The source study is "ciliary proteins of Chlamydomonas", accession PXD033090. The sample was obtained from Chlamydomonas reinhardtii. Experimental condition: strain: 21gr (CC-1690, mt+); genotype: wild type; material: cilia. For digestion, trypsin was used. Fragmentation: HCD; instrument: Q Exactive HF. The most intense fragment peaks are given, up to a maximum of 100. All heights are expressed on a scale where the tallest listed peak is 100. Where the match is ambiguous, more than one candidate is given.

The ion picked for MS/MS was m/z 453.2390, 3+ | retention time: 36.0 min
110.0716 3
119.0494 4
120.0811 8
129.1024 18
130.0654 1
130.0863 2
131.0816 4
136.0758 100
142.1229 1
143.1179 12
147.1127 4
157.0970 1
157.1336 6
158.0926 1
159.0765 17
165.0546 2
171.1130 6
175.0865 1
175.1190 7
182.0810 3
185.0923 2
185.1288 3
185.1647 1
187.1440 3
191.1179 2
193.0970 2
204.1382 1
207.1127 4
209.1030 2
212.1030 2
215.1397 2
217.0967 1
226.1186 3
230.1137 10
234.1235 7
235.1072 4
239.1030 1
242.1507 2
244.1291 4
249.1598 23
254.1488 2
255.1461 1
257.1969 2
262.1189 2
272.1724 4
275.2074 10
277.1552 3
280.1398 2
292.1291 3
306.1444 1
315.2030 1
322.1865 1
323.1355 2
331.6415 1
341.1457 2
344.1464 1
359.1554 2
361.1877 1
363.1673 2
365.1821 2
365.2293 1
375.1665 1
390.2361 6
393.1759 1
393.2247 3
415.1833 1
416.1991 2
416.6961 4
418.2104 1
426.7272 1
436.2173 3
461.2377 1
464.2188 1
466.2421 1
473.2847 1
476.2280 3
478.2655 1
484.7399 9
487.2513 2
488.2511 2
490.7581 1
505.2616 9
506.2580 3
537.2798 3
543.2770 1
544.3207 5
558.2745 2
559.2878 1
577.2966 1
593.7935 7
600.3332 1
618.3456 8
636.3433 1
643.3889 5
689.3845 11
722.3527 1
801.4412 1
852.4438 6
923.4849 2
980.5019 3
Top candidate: YLTGAYAIDDKK
Probability: 99%
PTMs: none; Theoretical neutral mass: 1356.6925 Da; Precursor mass error: +1.9 ppm; Share of listed intensity explained: 65%; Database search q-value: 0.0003; Measured neutral mass: 1356.695 Da; Peptide ends: one end was not made by the enzyme; Residues the ladder does not order: Y1-L2
Peak identities:
y1	147.11
y2	275.21
y3	390.24
y4	505.26
y5	618.35
y6	689.38
y7	852.44
y7++	426.73
y8	923.48
y9	980.50
y9++	490.76
y10+++	361.19
b2	277.16
b5	506.26
y1-H2O	129.10
y1-NH3	130.09
y2-H2O	257.20
y4-H2O	487.25
y4-H2O++	244.13
y5-H2O	600.33
y7-NH3++	418.21
b5-H2O	488.25
b7-H2O	722.35
a2	249.16
a5	478.27
int TG-CO	131.08
int AI-CO	157.13
int TG	159.08
int AI	185.13
int LT-CO	187.14
int AY-CO	207.11
int TGA-H2O	212.10
int LT	215.14
int TGA	230.11
int AY	235.11
int GAY	292.13
int AYA	306.14
int IDD	344.15
int DDK	359.16
int GAYA	363.17
int TGAY	393.18
int AIDD	415.18
immonium Y	136.08